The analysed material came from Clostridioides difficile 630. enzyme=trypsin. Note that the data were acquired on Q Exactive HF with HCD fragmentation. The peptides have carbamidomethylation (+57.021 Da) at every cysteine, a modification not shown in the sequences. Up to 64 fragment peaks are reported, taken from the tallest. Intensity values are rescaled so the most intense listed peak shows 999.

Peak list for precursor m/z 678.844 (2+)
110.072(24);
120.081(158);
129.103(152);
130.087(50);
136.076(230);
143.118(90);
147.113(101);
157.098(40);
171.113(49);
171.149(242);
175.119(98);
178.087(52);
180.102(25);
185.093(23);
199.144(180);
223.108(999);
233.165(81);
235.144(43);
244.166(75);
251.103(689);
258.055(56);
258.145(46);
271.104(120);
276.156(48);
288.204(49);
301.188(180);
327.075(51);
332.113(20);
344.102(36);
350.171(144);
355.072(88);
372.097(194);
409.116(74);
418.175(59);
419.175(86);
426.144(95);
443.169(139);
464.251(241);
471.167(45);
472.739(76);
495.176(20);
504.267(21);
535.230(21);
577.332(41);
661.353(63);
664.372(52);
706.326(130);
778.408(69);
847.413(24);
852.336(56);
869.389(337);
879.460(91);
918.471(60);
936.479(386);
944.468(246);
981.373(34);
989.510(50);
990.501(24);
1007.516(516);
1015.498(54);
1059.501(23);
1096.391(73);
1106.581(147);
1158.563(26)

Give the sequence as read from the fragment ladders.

The neutral mass calculated from the precursor m/z 678.844 and charge 2+ is 1355.673 Da.

y ions: C-terminus first, starting mass water plus a proton (19.018):
y1 147.113: +128.095 = K
y2 244.166: +97.053 = P
y3 301.188: +57.022 = G
y4 464.251: +163.063 = Y
y5 577.332: +113.081 = L/I
y6 664.372: +87.040 = S
y7 778.408: +114.036 = N
y8 879.460: +101.052 = T
y9 936.479: +57.019 = G
y10 1007.516: +71.037 = A
y11 1106.581: +99.065 = V
Intact peptide (MH+) less the final y ion: 250.10 = a gap that fits S + Y (order open)

b ladder, read from the N-terminal end, beginning with a proton (1.007):
b2 251.103: +250.096 = a gap that fits S + Y (order open)
b3 350.171: +99.068 = V

From these steps alone: [250.096 Da]VAGTNSLYGPK. Read L as L or I.

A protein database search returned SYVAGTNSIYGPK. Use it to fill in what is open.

Gap 250.096 -> SY (250.095)
Peptide mass: 1355.672 Da (calculated).

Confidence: 99%
Annotated peaks: 129.103 (y1-H2O) | 130.087 (y1-NH3) | 136.076 (imm(Y)) | 143.118 (VA-CO internal) | 147.113 (y1) | 171.113 (VA internal) | 223.108 (a2) | 244.166 (y2) | 251.103 (b2) | 301.188 (y3) | 350.171 (b3) | 464.251 (y4) | 504.267 (y10++) | 577.332 (y5) | 664.372 (y6) | 778.408 (y7) | 879.460 (y8) | 918.471 (y9-H2O) | 936.479 (y9) | 989.510 (y10-H2O) | 1007.516 (y10) | 1106.581 (y11)